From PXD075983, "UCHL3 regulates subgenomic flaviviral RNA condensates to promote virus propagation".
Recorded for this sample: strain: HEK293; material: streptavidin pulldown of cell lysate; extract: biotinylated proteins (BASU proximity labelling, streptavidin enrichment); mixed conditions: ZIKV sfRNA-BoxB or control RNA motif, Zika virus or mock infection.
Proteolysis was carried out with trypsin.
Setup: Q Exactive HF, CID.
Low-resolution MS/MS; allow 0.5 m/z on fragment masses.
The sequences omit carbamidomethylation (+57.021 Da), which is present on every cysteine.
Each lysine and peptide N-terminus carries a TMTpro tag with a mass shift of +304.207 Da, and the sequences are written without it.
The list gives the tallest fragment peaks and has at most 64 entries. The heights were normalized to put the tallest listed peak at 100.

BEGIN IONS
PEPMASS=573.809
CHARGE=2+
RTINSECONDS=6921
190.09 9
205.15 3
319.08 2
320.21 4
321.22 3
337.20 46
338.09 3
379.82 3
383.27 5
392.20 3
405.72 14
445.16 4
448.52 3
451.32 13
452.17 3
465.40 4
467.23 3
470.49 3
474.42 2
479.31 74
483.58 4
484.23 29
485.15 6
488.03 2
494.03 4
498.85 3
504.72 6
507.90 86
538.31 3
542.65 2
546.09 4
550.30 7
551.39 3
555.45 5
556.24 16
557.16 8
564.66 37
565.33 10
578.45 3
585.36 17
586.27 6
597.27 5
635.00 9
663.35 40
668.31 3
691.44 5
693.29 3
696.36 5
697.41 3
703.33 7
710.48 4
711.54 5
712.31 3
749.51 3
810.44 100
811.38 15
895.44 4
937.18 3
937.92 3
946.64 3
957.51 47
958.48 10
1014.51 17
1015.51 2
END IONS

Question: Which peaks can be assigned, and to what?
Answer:
y2 +GN 190.09
y3 +F 337.20
y4 +F 484.23
y5 +L 597.27
y6 +A 668.31
b1 +S 392.20
b2 +S 479.31
b3 +A 550.30
b4 +L 663.35
b5 +F 810.44
b6 +F 957.51
b7 +G 1014.51
y3-H2O 319.08
y4-NH3 467.23
a2 451.32
p-H2O(2+) 564.66
y4 iso1 485.15
b3 iso1 551.39
b5 iso1 811.38
b6 iso1 958.48
b7 iso1 1015.51

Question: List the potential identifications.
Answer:
* SSALFFGN: 99%

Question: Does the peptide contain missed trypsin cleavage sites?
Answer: No missed cleavages.

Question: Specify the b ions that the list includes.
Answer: b1, b2, b3, b4, b5, b6 and b7.